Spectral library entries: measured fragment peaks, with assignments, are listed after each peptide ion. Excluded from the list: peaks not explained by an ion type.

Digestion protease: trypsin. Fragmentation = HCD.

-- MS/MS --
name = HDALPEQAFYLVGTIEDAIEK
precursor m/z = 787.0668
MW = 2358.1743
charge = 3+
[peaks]
249.160 10 = internal YL-CO
253.093 9 = b2
258.145 14 = y2-H2O
276.156 15 = y2
277.155 10 = internal YL
324.130 13 = b3
332.159 10 = b6^2
355.161 20 = internal PEQ
389.239 16 = y3
396.188 41 = b7^2
429.199 8 = internal IEDA
431.707 71 = b8^2
437.214 56 = b4
460.276 21 = y4
505.240 22 = b9^2
575.304 19 = y5
586.772 18 = b10^2
587.270 26 = b10^2 M+1
663.311 24 = b6
686.338 9 = y6-H2O
704.346 29 = y6
791.367 24 = b7
817.431 17 = y7
862.405 98 = b8
918.478 26 = y8
957.487 18 = y9-H2O
975.499 100 = y9
1009.473 88 = b9
1056.564 9 = y10-H2O
1074.565 39 = y10
1172.536 53 = b10
1187.656 16 = y11
1285.624 24 = b11
1350.708 8 = y12
1351.715 9 = y12 M+1
Confidence in the match: 0.99

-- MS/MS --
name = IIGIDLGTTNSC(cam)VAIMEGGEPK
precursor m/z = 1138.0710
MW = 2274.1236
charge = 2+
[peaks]
199.180 67 = a2
226.155 12 = y2-H2O
227.175 54 = b2
229.118 11 = internal ID
244.165 74 = y2
284.197 97 = b3
286.140 50 = internal GID
355.197 12 = y3-H2O
399.223 69 = internal IGID
484.313 22 = a5
487.251 57 = y5
494.298 13 = b5-H2O
512.308 62 = b5
616.294 42 = y6
747.333 100 = y7
860.415 42 = y8
931.454 64 = y9
1030.530 19 = y10
1190.547 27 = y11
1277.583 41 = y12
1391.629 45 = y13
1492.675 45 = y14
1593.730 30 = y15
1633.733 18 = y16-NH3
1650.753 86 = y16
1651.750 96 = y16 M+1
1763.831 23 = y17
1861.841 11 = y18-NH3
1878.856 36 = y18
Confidence in the match: 0.99

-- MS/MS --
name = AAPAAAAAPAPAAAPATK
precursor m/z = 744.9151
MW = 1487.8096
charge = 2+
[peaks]
141.102 8 = internal AP-CO
147.112 3 = y1
169.097 28 = internal AP
214.118 6 = internal AAA
240.134 56 = b3
248.161 5 = y2
283.176 13 = a4
285.156 13 = internal AAAA
311.171 57 = b4
337.185 11 = internal APAP
354.213 16 = a5
382.208 58 = b5
408.224 17 = internal PAPAA
416.249 53 = y4
425.249 15 = a6
453.245 53 = b6
479.263 26 = internal PAPAAA
487.287 11 = y5
524.283 38 = b7
558.326 8 = y6
595.321 12 = b8
726.415 34 = y8
797.446 5 = y9
894.503 100 = y10
965.541 33 = y11
1036.581 20 = y12
1107.619 17 = y13
1178.646 6 = y14
Confidence in the match: 0.98